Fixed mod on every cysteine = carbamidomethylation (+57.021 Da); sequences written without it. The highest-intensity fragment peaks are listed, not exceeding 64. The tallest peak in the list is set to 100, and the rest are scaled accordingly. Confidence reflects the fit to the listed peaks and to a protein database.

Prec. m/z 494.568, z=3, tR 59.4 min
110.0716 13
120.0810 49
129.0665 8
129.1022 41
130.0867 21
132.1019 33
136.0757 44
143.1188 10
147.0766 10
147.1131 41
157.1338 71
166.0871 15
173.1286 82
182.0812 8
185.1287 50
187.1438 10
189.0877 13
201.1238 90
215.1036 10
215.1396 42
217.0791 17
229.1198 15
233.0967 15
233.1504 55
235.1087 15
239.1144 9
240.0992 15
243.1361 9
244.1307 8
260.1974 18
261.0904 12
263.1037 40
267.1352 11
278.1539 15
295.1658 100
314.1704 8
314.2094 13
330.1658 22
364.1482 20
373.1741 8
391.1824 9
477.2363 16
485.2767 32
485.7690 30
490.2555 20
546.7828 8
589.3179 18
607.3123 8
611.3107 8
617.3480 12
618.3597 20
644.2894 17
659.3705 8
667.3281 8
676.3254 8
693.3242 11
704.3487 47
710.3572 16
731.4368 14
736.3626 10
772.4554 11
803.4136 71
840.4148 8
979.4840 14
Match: MEEIDKEISEMK
Est. probability: 0.90
Competing matches: none close
Formula: C61H104N14O24S2; Monoisotopic mass: 1480.6789 Da; Share of listed intensity explained: 13%; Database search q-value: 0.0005; Peptide ends: one end was not made by the enzyme
Assignments: 147.1131 -> y1+ | 278.1539 -> y2+ | 607.3123 -> y5+ | 736.3626 -> y6+ | 979.4840 -> y8+ | 546.7828 -> y9++ | 611.3107 -> y10++ | 261.0904 -> b2+ | 129.1022 -> y1-H2O+ | 130.0867 -> y1-NH3+ | 233.0967 -> a2+

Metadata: The sample was obtained from Danio rerio. Tissue lysis in NP-40 buffer, reduction/alkylation, protein aggregation capture on magnetic beads, trypsin/LysC digestion, C18 desalting; nanoLC 50 cm C18, 195 min gradient, Orbitrap Exploris 480 DDA Top15 HCD. The sample: material: gut; genotype: wild type. Digest: trypsin. The measurements used Orbitrap Exploris 480 as the mass spectrometer and HCD for fragmentation.